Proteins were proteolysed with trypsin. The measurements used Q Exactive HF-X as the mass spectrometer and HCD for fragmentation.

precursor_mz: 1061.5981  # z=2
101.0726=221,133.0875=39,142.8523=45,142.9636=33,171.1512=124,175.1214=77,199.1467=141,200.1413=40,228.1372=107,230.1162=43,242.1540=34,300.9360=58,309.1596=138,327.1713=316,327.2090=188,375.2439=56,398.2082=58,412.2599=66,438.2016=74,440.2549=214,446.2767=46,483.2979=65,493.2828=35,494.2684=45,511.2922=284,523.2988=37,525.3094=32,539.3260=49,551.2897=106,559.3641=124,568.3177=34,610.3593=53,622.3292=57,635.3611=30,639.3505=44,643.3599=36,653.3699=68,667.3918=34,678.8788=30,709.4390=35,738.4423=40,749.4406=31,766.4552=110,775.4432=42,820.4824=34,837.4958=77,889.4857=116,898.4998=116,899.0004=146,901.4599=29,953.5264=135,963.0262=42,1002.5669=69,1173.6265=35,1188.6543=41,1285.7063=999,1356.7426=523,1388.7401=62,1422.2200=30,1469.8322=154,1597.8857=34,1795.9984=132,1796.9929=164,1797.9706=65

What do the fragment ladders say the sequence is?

Precursor m/z 1061.5981, charge 2+, neutral mass 2121.182 Da.

y ions: C-terminus first, starting mass water plus a proton (19.018):
y1 175.1214: +156.1036 = R
y3 375.2439: +200.1225 = possibly L/I + S, or T + V (order not shown)
y4 446.2767: +71.0328 = A
y5 559.3641: +113.0874 = L/I
y7 775.4432: +216.0791 = possibly C + L/I, or D + T, or E + S (order not shown)
y8 889.4857: +114.0425 = N
y9 1002.5669: +113.0812 = L/I
y10 1188.6543: +186.0874 = W
y11 1285.7063: +97.0520 = P
y12 1356.7426: +71.0363 = A
y13 1469.8322: +113.0896 = L/I
y14 1597.8857: +128.0535 = Q
y16 1795.9984: +198.1127 = possibly P + T (order not shown)
MH+ exceeds the last y ion by 326.19, corresponding to an open gap

b series (read from the N-terminus; start 1.007, a proton):
b2 199.1467: +198.1394 = a mass that would fit V + V
b3 327.2090: +128.0623 = Q
b5 525.3094: +198.1004 = possibly P + T (order not shown)
b6 653.3699: +128.0605 = Q
b7 766.4552: +113.0853 = L/I
b8 837.4958: +71.0406 = A

What the steps support is [198.1394]Q[198.1004]QLAPWLN[216.0791]LA[200.1225]R; they leave the rest open. L = Leu or Ile.

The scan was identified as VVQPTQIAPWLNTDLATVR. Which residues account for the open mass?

VV accounts for the 198.1394 gap (calc. 198.137).
PT accounts for the 198.1004 gap (calc. 198.100).
TD accounts for the 216.0791 gap (calc. 216.075).
TV accounts for the 200.1225 gap (calc. 200.116).
The peptide's calculated mass is 2121.158 Da.

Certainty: near certain, 99%
Fragment assignments: 101.0726 -> Q immonium, 171.1512 -> a2, 175.1214 -> y1, 199.1467 -> b2, 200.1413 -> VQ-CO internal, 228.1372 -> VQ internal, 230.1162 -> TQ internal, 242.1540 -> QI internal, 309.1596 -> QPT-H2O internal, 327.1713 -> QPT internal, 327.2090 -> b3, 375.2439 -> y3, 440.2549 -> PTQI internal, 446.2767 -> y4, 511.2922 -> PTQIA internal, 525.3094 -> b5, 559.3641 -> y5, 635.3611 -> b6-H2O, 643.3599 -> y11 2+, 653.3699 -> b6, 678.8788 -> y12 2+, 766.4552 -> b7, 775.4432 -> y7, 837.4958 -> b8, 889.4857 -> y8, 898.4998 -> y16 2+, 899.0004 -> y16 2+ 13C, 953.5264 -> y17-H2O 2+, 1002.5669 -> y9, 1188.6543 -> y10, 1285.7063 -> y11, 1356.7426 -> y12, 1469.8322 -> y13, 1597.8857 -> y14, 1795.9984 -> y16, 1796.9929 -> y16 13C